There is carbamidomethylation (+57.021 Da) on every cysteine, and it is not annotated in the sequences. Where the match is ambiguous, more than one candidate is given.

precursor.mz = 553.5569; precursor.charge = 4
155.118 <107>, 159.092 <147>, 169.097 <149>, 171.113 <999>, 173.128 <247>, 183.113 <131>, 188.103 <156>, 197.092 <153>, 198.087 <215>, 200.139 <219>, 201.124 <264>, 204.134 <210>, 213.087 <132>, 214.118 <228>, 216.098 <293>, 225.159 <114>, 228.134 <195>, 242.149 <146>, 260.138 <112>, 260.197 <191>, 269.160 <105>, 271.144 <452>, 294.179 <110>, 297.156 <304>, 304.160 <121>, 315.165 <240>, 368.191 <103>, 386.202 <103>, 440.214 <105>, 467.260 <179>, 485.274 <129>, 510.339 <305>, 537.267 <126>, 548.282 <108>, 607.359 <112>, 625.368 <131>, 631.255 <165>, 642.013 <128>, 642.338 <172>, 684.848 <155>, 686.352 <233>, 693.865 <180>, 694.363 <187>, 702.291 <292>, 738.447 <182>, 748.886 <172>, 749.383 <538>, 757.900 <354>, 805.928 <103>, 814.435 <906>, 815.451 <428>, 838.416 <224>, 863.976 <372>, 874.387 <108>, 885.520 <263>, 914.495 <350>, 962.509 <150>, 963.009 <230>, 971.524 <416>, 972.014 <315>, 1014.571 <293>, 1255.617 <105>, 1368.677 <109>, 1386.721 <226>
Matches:
  VAVNTVIQDEKEFLDHIIK (high)
Modified residues: none
Chemical formula: C100H163N25O31
Calculated mass: 2210.1947 Da
Precursor error: +1.7 ppm
Cleavages seen: 13 of 18
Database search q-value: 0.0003
Order not shown by the fragments: V1-A2, D9-K11, H16-I17, I18-K19
Assignments: y2 (260.197), y4 (510.339), y5 (625.368), y6 (738.447), y7 (885.520), y8 (1014.571), y11 (1386.721), y11++ (693.865), y12++ (757.900), y13++ (814.435), y14++ (863.976), y15++ (914.495), y16++ (971.524), b2 (171.113), b5 (485.274), y5-H2O (607.359), y12-H2O++ (748.886), y12-NH3++ (749.383), y13-NH3++ (805.928), y16-H2O++ (962.509), y16-NH3++ (963.009), b5-H2O (467.260), internal TV-CO (173.128), internal TV-H2O (183.113), internal NT-CO (188.103), internal NT-H2O (198.087), internal TV (201.124), internal VN (214.118), internal NT (216.098), internal IQ (242.149), internal VNT-H2O (297.156), internal VNT (315.165), internal AVNT (386.202), y11++ isotope (694.363)

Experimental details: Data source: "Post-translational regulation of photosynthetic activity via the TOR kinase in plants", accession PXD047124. The sample analysed here came from Nicotiana benthamiana. Sample details: material: leaf; treatment: vehicle (DMSO). The proteins underwent trypsin digestion. Spectra were recorded on Q Exactive using HCD fragmentation.